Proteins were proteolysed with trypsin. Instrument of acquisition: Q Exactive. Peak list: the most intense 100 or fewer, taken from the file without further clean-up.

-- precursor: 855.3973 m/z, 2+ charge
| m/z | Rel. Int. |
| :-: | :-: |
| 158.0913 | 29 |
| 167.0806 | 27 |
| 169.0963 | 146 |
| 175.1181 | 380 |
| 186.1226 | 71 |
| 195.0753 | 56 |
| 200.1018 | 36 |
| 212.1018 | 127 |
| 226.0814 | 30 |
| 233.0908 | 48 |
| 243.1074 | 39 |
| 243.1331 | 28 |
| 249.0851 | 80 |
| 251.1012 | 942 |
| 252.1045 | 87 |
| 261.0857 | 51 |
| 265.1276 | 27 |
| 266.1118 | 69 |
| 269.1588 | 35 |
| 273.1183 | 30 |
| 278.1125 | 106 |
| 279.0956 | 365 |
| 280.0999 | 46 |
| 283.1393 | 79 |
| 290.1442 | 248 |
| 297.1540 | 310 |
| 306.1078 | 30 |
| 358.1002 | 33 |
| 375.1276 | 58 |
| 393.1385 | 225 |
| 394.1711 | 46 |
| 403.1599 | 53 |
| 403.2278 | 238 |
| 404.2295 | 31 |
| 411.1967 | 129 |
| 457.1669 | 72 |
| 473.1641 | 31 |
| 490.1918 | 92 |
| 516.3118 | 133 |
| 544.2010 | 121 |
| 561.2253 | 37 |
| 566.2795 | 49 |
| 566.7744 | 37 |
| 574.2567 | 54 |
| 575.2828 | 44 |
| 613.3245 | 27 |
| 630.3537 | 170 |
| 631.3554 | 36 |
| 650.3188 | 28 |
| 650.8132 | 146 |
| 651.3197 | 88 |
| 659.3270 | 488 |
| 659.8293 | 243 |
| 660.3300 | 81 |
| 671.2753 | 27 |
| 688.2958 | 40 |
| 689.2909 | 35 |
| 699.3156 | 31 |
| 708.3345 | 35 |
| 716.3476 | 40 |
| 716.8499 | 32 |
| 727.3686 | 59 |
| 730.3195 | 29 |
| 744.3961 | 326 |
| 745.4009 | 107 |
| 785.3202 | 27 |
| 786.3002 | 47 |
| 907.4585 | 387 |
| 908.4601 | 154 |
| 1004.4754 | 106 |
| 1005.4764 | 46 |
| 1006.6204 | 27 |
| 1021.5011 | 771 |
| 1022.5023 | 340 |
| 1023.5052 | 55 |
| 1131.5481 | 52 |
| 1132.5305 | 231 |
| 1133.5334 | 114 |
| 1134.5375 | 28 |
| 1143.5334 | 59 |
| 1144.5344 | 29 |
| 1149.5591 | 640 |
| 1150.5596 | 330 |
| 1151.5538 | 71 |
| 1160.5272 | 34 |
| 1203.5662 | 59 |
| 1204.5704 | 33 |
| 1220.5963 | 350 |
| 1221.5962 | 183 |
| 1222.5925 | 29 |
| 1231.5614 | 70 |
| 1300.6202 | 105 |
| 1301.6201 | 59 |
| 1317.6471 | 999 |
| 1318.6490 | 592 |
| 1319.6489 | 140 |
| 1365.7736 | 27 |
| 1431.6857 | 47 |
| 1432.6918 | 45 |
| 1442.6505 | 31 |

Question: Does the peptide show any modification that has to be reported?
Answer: None to report.

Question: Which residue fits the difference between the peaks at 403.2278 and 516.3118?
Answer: Here the gap is 113.0840, a match for leucine or isoleucine (L/I) with its residue mass of 113.0841.

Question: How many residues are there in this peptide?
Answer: It has 14 residues.

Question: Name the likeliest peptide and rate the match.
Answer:
- DYNPAQNYNNLLDR, 99%

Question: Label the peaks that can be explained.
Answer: 158.09 is y1-17 | 169.10 is internal PA | 175.12 is y1 | 200.10 is internal AQ | 212.10 is internal NP | 243.11 is internal QN | 251.10 is a2 | 252.10 is a2 iso1 | 261.09 is b2-18 | 273.12 is y2-17 | 278.11 is internal YN | 279.10 is b2 | 280.10 is b2 iso1 | 283.14 is internal NPA | 290.14 is y2 | 297.15 is internal PAQ | 375.13 is b3-18 | 393.14 is b3 | 403.23 is y3 | 404.23 is y3 iso1 | 411.20 is internal NPAQ | 473.16 is b4-17 | 490.19 is b4 | 516.31 is y4 | 544.20 is b5-17 | 561.23 is b5 | 566.28 is y9-18(2+) | 566.77 is y9-17(2+) | 574.26 is internal PAQNY | 575.28 is y9(2+) | 613.32 is y5-17 | 630.35 is y5 | 631.36 is y5 iso1 | 650.32 is y11-18(2+) | 650.81 is y11-17(2+) | 651.32 is y11-17(2+) iso1 | 659.33 is y11(2+) | 659.83 is y11(2+) iso1 | 660.33 is y11(2+) iso2 | 671.28 is b6-18 | 716.35 is y12(2+) | 716.85 is y12(2+) iso1 | 727.37 is y6-17 | 744.40 is y6 | 745.40 is y6 iso1 | 785.32 is b7-18 | 786.30 is b7-17 | 907.46 is y7 | 908.46 is y7 iso1 | 1004.48 is y8-17 | 1005.48 is y8-17 iso1 | 1021.50 is y8 | 1022.50 is y8 iso1 | 1023.51 is y8 iso2 | 1131.55 is y9-18 | 1132.53 is y9-17 | 1133.53 is y9-17 iso1 | 1134.54 is y9-17 iso2 | 1149.56 is y9 | 1150.56 is y9 iso1 | 1151.55 is y9 iso2 | 1203.57 is y10-17 | 1204.57 is y10-17 iso1 | 1220.60 is y10 | 1221.60 is y10 iso1 | 1222.59 is y10 iso2 | 1300.62 is y11-17 | 1301.62 is y11-17 iso1 | 1317.65 is y11 | 1318.65 is y11 iso1 | 1319.65 is y11 iso2 | 1431.69 is y12 | 1432.69 is y12 iso1

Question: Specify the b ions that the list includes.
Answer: b2, b3, b4 and b5.

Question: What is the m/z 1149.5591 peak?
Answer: The peak at m/z 1149.5591 comes from y9, that is, the last 9 residues (QNYNNLLDR), charge 1+.

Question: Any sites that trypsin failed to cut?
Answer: Missed cleavages: none.